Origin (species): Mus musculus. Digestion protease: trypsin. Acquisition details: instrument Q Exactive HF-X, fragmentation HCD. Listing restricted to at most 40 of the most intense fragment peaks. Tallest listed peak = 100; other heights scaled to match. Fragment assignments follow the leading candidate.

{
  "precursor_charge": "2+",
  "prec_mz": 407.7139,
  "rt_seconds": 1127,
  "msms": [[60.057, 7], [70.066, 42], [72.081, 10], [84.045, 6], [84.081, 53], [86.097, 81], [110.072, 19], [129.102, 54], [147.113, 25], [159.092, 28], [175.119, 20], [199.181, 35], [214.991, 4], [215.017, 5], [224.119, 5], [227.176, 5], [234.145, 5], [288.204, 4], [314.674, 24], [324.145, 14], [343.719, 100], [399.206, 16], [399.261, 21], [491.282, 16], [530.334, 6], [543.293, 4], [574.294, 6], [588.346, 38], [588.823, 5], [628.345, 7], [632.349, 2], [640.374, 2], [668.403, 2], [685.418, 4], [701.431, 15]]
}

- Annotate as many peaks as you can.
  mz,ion
147.11,y1
234.15,y2
491.28,y5
628.35,y6
314.67,y6^2+
324.15,b2
129.10,y1-H2O
72.08,immonium V
84.08,immonium K-NH3
110.07,immonium H
159.09,immonium W

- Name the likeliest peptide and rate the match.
  WHAVSSK (prob. 0.90)